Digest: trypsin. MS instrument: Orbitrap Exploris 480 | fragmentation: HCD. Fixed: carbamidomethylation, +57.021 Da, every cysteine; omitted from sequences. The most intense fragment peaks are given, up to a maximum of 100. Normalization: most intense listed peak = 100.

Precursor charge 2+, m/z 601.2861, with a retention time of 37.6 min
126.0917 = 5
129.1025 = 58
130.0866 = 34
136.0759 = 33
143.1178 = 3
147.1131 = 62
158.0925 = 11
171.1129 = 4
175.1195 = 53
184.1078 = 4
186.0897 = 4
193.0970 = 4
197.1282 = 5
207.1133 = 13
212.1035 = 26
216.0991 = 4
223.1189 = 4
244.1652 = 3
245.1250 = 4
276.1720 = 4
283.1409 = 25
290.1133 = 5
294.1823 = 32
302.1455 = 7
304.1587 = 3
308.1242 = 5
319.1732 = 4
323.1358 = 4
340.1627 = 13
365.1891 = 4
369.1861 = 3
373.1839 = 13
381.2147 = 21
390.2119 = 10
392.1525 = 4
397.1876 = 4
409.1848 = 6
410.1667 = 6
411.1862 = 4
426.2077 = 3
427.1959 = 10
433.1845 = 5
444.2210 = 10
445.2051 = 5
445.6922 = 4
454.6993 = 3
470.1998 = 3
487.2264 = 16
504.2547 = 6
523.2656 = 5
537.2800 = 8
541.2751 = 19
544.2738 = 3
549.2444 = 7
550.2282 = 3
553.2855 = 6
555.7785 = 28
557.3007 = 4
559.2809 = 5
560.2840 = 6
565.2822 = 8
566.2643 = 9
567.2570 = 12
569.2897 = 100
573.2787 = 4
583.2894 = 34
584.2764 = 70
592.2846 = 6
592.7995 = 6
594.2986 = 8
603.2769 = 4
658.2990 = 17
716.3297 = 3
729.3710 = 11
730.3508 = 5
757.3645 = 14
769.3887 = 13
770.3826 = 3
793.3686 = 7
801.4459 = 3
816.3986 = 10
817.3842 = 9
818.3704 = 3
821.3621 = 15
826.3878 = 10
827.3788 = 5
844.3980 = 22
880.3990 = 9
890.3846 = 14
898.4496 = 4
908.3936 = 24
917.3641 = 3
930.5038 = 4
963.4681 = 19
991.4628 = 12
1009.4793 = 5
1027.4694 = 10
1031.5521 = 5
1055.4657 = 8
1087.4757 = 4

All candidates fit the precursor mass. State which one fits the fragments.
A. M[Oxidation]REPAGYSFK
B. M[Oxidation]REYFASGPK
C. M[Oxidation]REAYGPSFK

A. Count the b and y ions that match: 12 for A, 5 for B and 10 for C.

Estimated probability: 0.98
Peak identities: {"129.1025": "y1-H2O", "130.0866": "y1-NH3", "136.0759": "Y immonium", "147.1131": "y1", "276.1720": "y2-H2O", "290.1133": "GYS-H2O internal", "294.1823": "y2", "308.1242": "GYS internal", "369.1861": "b3-CH4SO", "381.2147": "y3", "411.1862": "b7^2", "433.1845": "b3", "445.6922": "b8-H2O^2", "454.6993": "b8^2", "537.2800": "b5-CH4SO", "544.2738": "y4", "569.2897": "precursor-CH4SO^2", "583.2894": "y5-H2O", "584.2764": "y5-NH3", "592.2846": "precursor-H2O^2", "594.2986": "b6-CH4SO", "658.2990": "b6", "757.3645": "b7-CH4SO", "769.3887": "y7", "793.3686": "a7", "821.3621": "b7", "844.3980": "b8-CH4SO", "880.3990": "a8", "890.3846": "b8-H2O", "908.3936": "b8", "991.4628": "b9-CH4SO", "1027.4694": "a9", "1055.4657": "b9"}